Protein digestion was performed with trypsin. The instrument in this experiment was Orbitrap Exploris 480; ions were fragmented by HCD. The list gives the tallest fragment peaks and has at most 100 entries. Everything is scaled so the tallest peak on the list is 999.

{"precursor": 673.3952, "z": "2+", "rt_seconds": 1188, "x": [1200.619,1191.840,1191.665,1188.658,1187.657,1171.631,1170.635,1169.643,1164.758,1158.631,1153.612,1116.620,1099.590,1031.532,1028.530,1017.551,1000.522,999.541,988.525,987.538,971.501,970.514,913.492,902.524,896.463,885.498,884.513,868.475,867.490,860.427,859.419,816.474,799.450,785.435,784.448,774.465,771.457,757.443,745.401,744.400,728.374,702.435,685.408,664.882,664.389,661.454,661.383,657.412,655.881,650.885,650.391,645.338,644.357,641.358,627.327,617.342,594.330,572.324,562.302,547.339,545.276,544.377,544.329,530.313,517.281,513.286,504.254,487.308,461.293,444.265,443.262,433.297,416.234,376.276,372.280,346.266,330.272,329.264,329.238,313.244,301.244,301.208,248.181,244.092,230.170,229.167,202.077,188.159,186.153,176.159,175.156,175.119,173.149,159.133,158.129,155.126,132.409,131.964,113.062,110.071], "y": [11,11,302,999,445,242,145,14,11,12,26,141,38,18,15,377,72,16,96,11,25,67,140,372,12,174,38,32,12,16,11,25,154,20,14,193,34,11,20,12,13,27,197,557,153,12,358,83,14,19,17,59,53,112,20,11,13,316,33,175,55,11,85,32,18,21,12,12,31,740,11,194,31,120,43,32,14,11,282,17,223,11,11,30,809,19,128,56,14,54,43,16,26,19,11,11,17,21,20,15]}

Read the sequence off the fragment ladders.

The precursor appears at m/z 673.3952 with charge 2+; its neutral mass is 1344.776 Da.

Here is the y series, read from the C-terminus and starting from water plus a proton (19.018):
y1 376.276: +357.258 = K(+229.16)
y2 433.297: +57.021 = G
y3 547.339: +114.042 = N
y4 661.383: +114.044 = N
y5 774.465: +113.082 = L/I
y6 902.524: +128.059 = Q
y7 1017.551: +115.027 = D
Subtract the last y ion from the whole peptide (MH+): 328.23 = V with the terminal +229.16

b ladder, read from the N-terminal end, beginning with a proton (1.007):
b1 329.238: +328.231 = V with the terminal +229.16
b2 444.265: +115.027 = D
b3 572.324: +128.059 = Q
b4 685.408: +113.084 = L/I
b5 799.450: +114.042 = N
b6 913.492: +114.042 = N
b7 970.514: +57.022 = G
Mass difference, last b ion to MH+ minus H2O: 357.26 = K(+229.16)

The peptide matched here is [+229.1629]-VDQLNNGK[+229.1629]; its mass is calculated as 1344.777 Da. The mass differences alone cannot distinguish L from I.

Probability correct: 99%
Fragment assignments:
230.170	whole tag
244.092	int(DQ)
301.244	a1
329.238	b1
376.276	y1
433.297	y2
444.265	b2
530.313	y3-NH3
544.329	a3
547.339	y3
572.324	b3
644.357	y4-NH3
657.412	a4
661.383	y4
664.389	precursor-H2O 2+
664.882	precursor-NH3 2+
685.408	b4
757.443	y5-NH3
771.457	a5
774.465	y5
799.450	b5
885.498	y6-NH3
896.463	b6-NH3
902.524	y6
913.492	b6
970.514	b7
999.541	y7-H2O
1000.522	y7-NH3
1017.551	y7